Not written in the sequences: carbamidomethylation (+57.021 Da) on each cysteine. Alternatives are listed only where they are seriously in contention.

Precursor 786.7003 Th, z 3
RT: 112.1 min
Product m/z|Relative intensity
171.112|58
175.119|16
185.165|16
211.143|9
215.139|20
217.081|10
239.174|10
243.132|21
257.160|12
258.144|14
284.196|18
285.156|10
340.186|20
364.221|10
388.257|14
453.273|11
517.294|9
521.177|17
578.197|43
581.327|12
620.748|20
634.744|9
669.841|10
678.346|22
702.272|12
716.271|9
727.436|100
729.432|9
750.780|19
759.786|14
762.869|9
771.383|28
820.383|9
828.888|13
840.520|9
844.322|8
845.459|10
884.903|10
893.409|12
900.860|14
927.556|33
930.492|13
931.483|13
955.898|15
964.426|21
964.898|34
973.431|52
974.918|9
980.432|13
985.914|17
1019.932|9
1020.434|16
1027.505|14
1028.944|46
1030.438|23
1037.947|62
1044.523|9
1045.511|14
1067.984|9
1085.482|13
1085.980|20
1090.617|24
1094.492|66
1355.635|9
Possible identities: {"AVIECEDADNLYSIPLELQK and a calcium ion in place of two protons (+37.947 Da), position not fixed by the fragments": 0.90}
From protein: CTP synthase (pyrG, A0ABN3ZDM4); Location: 235-254
Assignments:
  727.436 y6
  1094.492 y18++
  1037.947 y17++
  171.112 b2
  973.431 y16++
  1028.944 y17-H2O++
  927.556 y8
  771.383 y13++
  1090.617 y9
  243.132 IE internal
  964.426 y16-H2O++
  340.186 PLE internal
  1085.980 y18-NH3++
  215.139 IE-CO internal
  284.196 b3
  388.257 y3
  258.144 y2-NH3
  828.888 y14++
  1085.482 y18-H2O++
  893.409 y15++
  581.327 PLELQ internal
  257.160 y2-H2O
  453.273 IPLE internal
  884.903 y15-NH3++
  364.221 y6++
  840.520 y7
  762.869 y13-NH3++
  517.294 y4
  211.143 IP internal
  820.383 y14-NH3++

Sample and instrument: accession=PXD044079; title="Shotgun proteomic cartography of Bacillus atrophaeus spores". Derived from Bacillus atrophaeus ATCC 9372. The peptides result from digestion with trypsin. Mass spectrometer: Q Exactive HF.